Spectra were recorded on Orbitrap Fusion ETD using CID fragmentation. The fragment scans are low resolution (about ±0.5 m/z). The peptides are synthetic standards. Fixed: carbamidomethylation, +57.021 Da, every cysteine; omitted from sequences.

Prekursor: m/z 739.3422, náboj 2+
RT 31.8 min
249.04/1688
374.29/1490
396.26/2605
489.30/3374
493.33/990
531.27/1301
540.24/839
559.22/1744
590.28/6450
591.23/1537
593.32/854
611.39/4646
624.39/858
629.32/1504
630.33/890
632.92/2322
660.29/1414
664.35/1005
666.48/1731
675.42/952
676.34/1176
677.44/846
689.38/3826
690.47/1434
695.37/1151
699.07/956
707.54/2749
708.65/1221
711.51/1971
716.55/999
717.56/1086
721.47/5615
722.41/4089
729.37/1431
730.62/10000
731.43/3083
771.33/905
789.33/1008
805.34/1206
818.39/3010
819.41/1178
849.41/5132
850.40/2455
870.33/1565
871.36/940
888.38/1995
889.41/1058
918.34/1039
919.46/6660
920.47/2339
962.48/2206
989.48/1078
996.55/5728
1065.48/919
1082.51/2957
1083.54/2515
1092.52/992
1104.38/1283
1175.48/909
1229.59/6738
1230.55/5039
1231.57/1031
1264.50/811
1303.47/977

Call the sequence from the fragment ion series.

The precursor sits at m/z 739.3422 with charge 2+, so the neutral mass is 1476.670 Da.

The y-ion series, read from the C-terminus, with a start of 19.018 (water plus a proton):
y? 374.29: +355.27 = a gap, not read here
y? 489.30: +115.01 = D
y? 590.28: +100.98 = T
y? 689.38: +99.10 = V
y? 818.39: +129.01 = E
y? 919.46: +101.07 = T
y? 1082.51: +163.05 = Y
y? 1229.59: +147.08 = F
Interval from the last y ion to the full peptide (MH+): 248.09 = perhaps F + T, or M(+15.99) + T (order unknown)

b ions in order from the N-terminus, measured from a proton (1.007):
b2 249.04: +248.03 = perhaps F + T, or M(+15.99) + T (order unknown)
b3 396.26: +147.22 = F
b4 559.22: +162.96 = Y
b5 660.29: +101.07 = T
b6 789.33: +129.04 = E
b7 888.38: +99.05 = V
b8 989.48: +101.10 = T
b9 1104.38: +114.90 = D
b10 1175.48: +71.10 = A
b11 1303.47: +127.99 = K/Q
Step from the final b ion to the whole peptide (MH+ - H2O): 156.20 = R

So far the sequence reads [gap 248.03]FYTEVTDA(K/Q)R, with masses in place of the unread parts.

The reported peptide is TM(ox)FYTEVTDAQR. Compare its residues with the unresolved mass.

248.03 = TM(ox) (calculated 248.083)
Total: 1476.655 Da calculated, 1476.670 Da from the precursor.

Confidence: 99%
Identified fragments:
- 249.04: b_2+
- 374.29: y_3+
- 396.26: b_3+
- 489.30: y_4+
- 531.27: a_4+
- 559.22: b_4+
- 590.28: y_5+
- 591.23: y_5+ iso1
- 660.29: b_5+
- 689.38: y_6+
- 690.47: y_6+ iso1
- 730.62: precursor-H2O++
- 771.33: b_6-H2O+
- 789.33: b_6+
- 818.39: y_7+
- 819.41: y_7+ iso1
- 870.33: b_7-H2O+
- 871.36: b_7-H2O+ iso1
- 888.38: b_7+
- 889.41: b_7+ iso1
- 919.46: y_8+
- 920.47: y_8+ iso1
- 989.48: b_8+
- 1065.48: y_9-NH3+
- 1082.51: y_9+
- 1083.54: y_9+ iso1
- 1104.38: b_9+
- 1175.48: b_10+
- 1229.59: y_10+
- 1230.55: y_10+ iso1
- 1303.47: b_11+